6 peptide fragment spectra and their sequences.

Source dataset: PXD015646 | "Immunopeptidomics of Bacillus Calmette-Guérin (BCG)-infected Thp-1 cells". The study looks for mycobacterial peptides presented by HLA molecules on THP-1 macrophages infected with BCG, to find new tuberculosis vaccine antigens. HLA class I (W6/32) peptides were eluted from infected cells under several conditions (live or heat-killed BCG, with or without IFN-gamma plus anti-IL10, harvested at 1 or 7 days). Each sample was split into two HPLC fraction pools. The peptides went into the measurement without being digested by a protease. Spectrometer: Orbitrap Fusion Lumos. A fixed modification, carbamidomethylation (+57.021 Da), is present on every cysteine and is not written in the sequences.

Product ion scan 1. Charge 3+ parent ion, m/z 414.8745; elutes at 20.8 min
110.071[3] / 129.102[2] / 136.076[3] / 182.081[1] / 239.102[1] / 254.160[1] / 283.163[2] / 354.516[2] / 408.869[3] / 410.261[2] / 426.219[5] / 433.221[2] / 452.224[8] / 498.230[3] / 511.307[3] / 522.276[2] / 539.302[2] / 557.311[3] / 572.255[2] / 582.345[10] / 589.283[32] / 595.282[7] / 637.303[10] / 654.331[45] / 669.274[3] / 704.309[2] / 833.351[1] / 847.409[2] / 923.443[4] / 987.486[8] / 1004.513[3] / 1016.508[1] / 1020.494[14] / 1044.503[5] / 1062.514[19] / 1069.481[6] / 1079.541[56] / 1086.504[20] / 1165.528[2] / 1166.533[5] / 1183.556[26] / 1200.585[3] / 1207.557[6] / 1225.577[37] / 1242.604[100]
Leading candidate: RPREDHGRGY
Assignment confidence: confident, 99%
Calculated mass: 1241.6014 Da; Precursor error: +0.2 ppm; Bonds covered: 8 of 9; Order not shown by the fragments: G7-R8
Interpreted peaks: H immonium = 110.071; Y immonium = 136.076; y1+ = 182.081; y2+ = 239.102; b2+ = 254.160; prec-H2O+++ = 408.869; b3+ = 410.261; y4+ = 452.224; internal-PRED = 498.230; a4+ = 511.307; b4-NH3+ = 522.276; b4+ = 539.302; y5-NH3+ = 572.255; y5+ = 589.283; b5-NH3+ = 637.303; b5+ = 654.331; y6+ = 704.309; y7+ = 833.351; b8-NH3+ = 987.486; b8+ = 1004.513; b9-NH3+ = 1044.503; y9-NH3+ = 1069.481; y9+ = 1086.504; prec+ = 1242.604

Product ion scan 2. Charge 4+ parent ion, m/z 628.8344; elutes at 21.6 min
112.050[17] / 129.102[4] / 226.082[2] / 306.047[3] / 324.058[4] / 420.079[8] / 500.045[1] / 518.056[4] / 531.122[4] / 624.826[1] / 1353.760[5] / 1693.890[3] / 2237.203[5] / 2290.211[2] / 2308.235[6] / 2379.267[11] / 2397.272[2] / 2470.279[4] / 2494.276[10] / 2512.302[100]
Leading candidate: YRRRRPENPKPQDGKETKAAD
Assignment confidence: fairly confident, 90%
Calculated mass: 2511.3055 Da; Precursor error: +1.2 ppm; Bonds covered: 5 of 20; Order not shown by the fragments: Y1-K10, P11-D13, G14-K18
Interpreted peaks: b10+ = 1353.760; b13+ = 1693.890; b18+ = 2237.203; b19-H2O+ = 2290.211; b19+ = 2308.235; b20+ = 2379.267; prec+ = 2512.302

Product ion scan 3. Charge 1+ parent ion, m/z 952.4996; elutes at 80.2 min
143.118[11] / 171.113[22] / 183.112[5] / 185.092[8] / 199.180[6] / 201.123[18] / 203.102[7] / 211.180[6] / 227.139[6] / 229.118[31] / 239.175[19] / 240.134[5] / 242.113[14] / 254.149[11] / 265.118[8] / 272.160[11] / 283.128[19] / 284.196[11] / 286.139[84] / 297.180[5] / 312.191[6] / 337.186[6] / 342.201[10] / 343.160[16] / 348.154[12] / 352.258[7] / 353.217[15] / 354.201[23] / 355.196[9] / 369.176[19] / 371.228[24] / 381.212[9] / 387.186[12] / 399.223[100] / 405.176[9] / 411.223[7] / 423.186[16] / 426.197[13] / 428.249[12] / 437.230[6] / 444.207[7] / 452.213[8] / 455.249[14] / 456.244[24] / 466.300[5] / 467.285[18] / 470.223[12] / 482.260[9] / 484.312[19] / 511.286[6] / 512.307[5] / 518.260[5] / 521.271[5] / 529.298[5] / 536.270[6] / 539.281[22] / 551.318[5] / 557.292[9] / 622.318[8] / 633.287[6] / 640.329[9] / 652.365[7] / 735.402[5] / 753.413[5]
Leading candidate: IGIDLGTTY
Assignment confidence: fairly confident, 95%
Calculated mass: 951.4913 Da; Precursor error: +1.1 ppm; Bonds covered: 5 of 8; Order not shown by the fragments: I1-G2, G6-T7, T8-Y9
Interpreted peaks: a2+ = 143.118; b2+ = 171.113; internal-LGT-H2O = 254.149; y2-H2O+ = 265.118; internal-LGT = 272.160; y2+ = 283.128; b3+ = 284.196; internal-GID = 286.139; internal-IDL = 342.201; a4+ = 371.228; b4-H2O+ = 381.212; internal-DLGT = 387.186; b4+ = 399.223; y4-H2O+ = 423.186; a5+ = 484.312; b5+ = 512.307; y5-H2O+ = 536.270; b6-H2O+ = 551.318; b7-H2O+ = 652.365; b8-H2O+ = 753.413

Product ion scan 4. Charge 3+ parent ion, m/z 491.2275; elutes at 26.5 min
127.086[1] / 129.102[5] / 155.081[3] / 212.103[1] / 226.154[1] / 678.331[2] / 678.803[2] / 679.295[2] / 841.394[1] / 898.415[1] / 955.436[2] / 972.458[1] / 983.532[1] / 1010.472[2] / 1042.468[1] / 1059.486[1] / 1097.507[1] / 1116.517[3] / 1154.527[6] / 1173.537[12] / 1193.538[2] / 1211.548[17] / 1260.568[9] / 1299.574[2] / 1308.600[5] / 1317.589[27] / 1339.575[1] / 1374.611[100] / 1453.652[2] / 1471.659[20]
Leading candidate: PGGSGGSGGYGGRSRY
Assignment confidence: fairly confident, 90%
Calculated mass: 1470.6600 Da; Precursor error: +0.5 ppm; Bonds covered: 7 of 15; Order not shown by the fragments: G8-Y16
Interpreted peaks: a2+ = 127.086; b2+ = 155.081; b3+ = 212.103; y6-NH3+ = 678.331; y15-H2O++ = 678.803; y15-NH3++ = 679.295; y7-NH3+ = 841.394; y8-NH3+ = 898.415; y9-NH3+ = 955.436; y9+ = 972.458; y10-NH3+ = 1042.468; y10+ = 1059.486; y11+ = 1116.517; y12+ = 1173.537; y13+ = 1260.568; y14-H2O+ = 1299.574; y14+ = 1317.589; y15+ = 1374.611; prec+ = 1471.659

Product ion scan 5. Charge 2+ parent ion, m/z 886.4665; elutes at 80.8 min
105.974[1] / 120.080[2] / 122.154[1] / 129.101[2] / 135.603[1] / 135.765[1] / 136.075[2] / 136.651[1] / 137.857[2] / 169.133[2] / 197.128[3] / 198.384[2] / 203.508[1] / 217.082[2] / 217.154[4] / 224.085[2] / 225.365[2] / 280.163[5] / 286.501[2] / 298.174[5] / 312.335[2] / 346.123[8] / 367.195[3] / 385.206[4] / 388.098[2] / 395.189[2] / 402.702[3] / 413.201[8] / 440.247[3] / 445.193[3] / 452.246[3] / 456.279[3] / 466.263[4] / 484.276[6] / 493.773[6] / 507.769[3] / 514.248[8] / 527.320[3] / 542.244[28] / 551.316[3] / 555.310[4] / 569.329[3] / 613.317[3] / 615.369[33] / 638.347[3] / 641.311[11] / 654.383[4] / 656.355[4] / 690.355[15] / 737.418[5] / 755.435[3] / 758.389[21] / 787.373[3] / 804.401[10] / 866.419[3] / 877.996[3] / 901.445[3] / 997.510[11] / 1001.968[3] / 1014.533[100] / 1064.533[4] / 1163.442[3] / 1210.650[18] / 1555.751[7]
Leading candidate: GPPGGPQVNPIPVTDEVV
Assignment confidence: fairly confident, 90%
Calculated mass: 1770.9152 Da; Precursor error: +1.8 ppm; Bonds covered: 6 of 17; Order not shown by the fragments: G1-V8, P12-V13, T14-E16
Interpreted peaks: internal-PV-CO = 169.133; internal-PV = 197.128; internal-TD = 217.082; y2+ = 217.154; internal-PVT-H2O = 280.163; internal-PVT = 298.174; internal-TDE = 346.123; internal-PVTD = 413.201; internal-VTDE = 445.193; internal-PVTDE = 542.244; internal-PVTDEV = 641.311; b8+ = 690.355; y7+ = 758.389; b9-NH3+ = 787.373; b9+ = 804.401; b10+ = 901.445; b11-NH3+ = 997.510; b11+ = 1014.533; b13+ = 1210.650; b16+ = 1555.751

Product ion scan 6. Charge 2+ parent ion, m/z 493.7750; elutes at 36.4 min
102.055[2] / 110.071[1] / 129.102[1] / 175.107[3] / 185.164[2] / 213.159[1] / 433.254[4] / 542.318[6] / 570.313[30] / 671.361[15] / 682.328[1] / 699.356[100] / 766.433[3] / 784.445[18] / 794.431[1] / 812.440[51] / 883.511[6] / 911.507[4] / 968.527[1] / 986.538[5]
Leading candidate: RLYHELVG
Assignment confidence: fairly confident, 85%
Next best: LNRWELVG (doubtful, 5%)
More than one sequence is compatible with the scan.
Calculated mass: 985.5345 Da; Precursor error: +0.9 ppm; Bonds covered: 5 of 7; Order not shown by the fragments: R1-Y3
Interpreted peaks for the first candidate: E immonium = 102.055; H immonium = 110.071; y2+ = 175.107; internal-LV-CO = 185.164; internal-LV = 213.159; b3+ = 433.254; a4+ = 542.318; b4+ = 570.313; a5+ = 671.361; b5-NH3+ = 682.328; b5+ = 699.356; a6+ = 784.445; b6-H2O+ = 794.431; b6+ = 812.440; a7+ = 883.511; b7+ = 911.507; prec+ = 986.538